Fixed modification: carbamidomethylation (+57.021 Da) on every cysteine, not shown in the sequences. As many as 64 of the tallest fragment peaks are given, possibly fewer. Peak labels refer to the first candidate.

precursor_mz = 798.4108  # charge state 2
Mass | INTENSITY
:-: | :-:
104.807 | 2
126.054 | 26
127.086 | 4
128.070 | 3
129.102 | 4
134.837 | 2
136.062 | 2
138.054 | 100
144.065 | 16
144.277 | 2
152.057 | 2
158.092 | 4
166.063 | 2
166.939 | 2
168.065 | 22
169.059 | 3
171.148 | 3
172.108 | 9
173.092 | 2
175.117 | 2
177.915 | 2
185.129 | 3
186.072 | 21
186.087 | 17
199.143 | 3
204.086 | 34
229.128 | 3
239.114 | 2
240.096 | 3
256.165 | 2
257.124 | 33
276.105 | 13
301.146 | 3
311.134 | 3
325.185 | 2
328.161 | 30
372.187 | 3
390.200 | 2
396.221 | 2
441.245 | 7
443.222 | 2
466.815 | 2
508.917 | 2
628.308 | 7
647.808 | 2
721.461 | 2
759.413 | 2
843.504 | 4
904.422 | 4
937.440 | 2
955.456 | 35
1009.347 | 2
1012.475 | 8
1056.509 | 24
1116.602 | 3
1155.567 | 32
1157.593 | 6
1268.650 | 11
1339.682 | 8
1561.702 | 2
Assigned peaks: 175.117: y1 +R; 628.308: y6; 955.456: y9 +PTE; 1056.509: y10 +T; 1155.567: y11 +V; 1268.650: y12 +I; 1339.682: y13 +A; 186.087: b2 +NA; 257.124: b3 +A; 328.161: b4 +A; 441.245: b5 +I; 937.440: y9-H2O; 169.059: b2-NH3; 239.114: b3-H2O; 240.096: b3-NH3; 311.134: b4-NH3; 158.092: a2; 229.128: a3; 173.092: int(TA); 185.129: int(AI); 256.165: int(AAI)
Possible peptides:
1. NAAAIVTPTESGHTAR, high
PTMs: none | Theoretical neutral mass: 1594.8063 Da | Precursor mass error: +0.4 ppm | Explained intensity: 42% | Backbone bonds with an ion: 8 of 15 | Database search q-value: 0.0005 | Source protein: Pyruvate kinase (pyk, P80885) | Species: Bacillus subtilis | Measured neutral mass: 1594.807 Da | Order not shown by the fragments: N1-A2, P8-E10, S11-A15

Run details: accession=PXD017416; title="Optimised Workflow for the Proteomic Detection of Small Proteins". The biological material was derived from Bacillus subtilis subsp. subtilis str. 168. Sample conditions: strain: 168 trp+; material: cells (intracellular proteins); extract: Lys-C digest; method: Q Exactive, HCD. The fragments were produced by HCD.